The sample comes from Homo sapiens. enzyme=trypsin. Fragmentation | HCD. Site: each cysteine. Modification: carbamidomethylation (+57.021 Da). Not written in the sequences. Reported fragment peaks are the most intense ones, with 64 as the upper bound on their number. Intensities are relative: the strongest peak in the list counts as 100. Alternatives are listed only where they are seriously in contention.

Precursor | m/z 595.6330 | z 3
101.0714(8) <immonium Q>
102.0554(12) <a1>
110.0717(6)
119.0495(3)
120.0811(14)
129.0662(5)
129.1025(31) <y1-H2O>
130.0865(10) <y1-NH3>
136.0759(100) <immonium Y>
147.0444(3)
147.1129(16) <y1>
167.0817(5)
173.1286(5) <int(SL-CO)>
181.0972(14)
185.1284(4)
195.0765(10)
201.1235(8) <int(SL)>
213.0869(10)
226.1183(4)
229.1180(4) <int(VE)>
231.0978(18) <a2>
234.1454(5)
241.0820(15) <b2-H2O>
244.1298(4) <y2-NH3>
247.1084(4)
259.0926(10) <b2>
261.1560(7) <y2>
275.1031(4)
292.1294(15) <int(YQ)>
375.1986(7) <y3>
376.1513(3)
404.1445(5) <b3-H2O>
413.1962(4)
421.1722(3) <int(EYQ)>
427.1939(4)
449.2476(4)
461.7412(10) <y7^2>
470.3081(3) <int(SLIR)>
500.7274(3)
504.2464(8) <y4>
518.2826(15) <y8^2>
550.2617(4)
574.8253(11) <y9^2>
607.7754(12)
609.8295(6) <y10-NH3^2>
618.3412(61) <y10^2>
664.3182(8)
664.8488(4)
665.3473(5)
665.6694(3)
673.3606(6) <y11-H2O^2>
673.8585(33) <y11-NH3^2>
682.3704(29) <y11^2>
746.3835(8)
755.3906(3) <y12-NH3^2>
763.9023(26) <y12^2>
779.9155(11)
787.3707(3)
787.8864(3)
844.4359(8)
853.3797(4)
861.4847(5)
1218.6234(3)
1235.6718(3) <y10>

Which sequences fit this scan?
EEYQSLIRYVENNK
Certainty: 99%

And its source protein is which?
Ubiquitin-fold modifier-conjugating enzyme 1 (UFC1, Q9Y3C8), residues 34 to 47.

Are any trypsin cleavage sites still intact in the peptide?
1, on the C-terminal side of R8.

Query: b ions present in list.
b2.